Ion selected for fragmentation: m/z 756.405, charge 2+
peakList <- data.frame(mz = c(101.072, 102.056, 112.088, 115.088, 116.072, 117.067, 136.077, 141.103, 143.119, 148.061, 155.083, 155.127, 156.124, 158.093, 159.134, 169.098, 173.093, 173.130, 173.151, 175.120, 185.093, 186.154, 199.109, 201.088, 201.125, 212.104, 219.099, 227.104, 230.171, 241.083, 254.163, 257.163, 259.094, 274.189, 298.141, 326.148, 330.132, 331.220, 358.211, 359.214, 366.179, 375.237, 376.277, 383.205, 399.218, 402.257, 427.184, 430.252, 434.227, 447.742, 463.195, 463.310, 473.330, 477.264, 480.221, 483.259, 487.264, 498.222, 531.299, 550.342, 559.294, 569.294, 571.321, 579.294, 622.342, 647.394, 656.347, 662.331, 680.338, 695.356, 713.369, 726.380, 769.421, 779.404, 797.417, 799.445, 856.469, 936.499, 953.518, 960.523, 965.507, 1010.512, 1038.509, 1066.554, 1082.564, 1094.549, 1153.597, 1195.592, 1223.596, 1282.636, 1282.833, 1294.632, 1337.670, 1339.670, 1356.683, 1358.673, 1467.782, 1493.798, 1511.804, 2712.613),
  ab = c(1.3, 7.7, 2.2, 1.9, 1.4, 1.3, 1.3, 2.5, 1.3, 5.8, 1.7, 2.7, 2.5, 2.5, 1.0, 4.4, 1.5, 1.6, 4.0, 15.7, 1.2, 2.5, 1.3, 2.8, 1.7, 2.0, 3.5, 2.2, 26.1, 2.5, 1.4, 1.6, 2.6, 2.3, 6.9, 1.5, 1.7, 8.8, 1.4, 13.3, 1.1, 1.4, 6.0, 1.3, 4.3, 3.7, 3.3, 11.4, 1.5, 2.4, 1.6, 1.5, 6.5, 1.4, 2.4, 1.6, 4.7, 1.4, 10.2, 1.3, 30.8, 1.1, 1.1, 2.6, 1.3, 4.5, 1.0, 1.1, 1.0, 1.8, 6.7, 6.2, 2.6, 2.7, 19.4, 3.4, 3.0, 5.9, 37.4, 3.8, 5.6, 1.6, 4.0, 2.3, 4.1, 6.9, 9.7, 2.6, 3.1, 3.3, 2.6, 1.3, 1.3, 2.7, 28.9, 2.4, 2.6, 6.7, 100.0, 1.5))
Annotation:
m/z 175.120: y1 +R
m/z 274.189: y2 +V
m/z 375.237: y3 +T
m/z 799.445: y8
m/z 856.469: y9 +G
m/z 953.518: y10 +P
m/z 477.264: y10(2+)
m/z 1082.564: y11 +E
m/z 1153.597: y12 +A
m/z 359.214: b1 +(tmt)-E
m/z 430.252: b2 +A
m/z 559.294: b3 +E
m/z 656.347: b4 +P
m/z 713.369: b5 +G
m/z 1038.509: b9
m/z 158.093: y1-17
m/z 257.163: y2-17
m/z 358.211: y3-17
m/z 571.321: y5-17
m/z 936.499: y10-17
m/z 695.356: b5-18
m/z 331.220: a1
m/z 402.257: a2
m/z 531.299: a3
m/z 1010.512: a9
m/z 1511.804: precursor
m/z 212.104: internal-GPG
m/z 298.141: internal-AEP
m/z 326.148: internal-PGGN
m/z 366.179: internal-PGPGG
m/z 480.221: internal-PGPGGN
m/z 102.056: E immonium
m/z 112.088: R-17 immonium
m/z 230.171: cleaved tag
Possible peptides:
* (tmt)-EAEPGPGGNVTVR (very strong)
Calculated monoisotopic mass: 1510.7943 Da
Intensity explained: 61%
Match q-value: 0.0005
Source protein: Pilus assembly protein PilY (pilY1, Q0KEK2)
Organism: Cupriavidus necator

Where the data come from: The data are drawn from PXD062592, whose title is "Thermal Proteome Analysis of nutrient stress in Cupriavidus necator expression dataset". Derived from Cupriavidus necator H16. Sample details: strain: H16; material: cells. Protein digestion was performed with trypsin. Analysis was carried out on Q Exactive. Processing: isotope clusters collapsed and converted to charge 1; other peaks left as measured.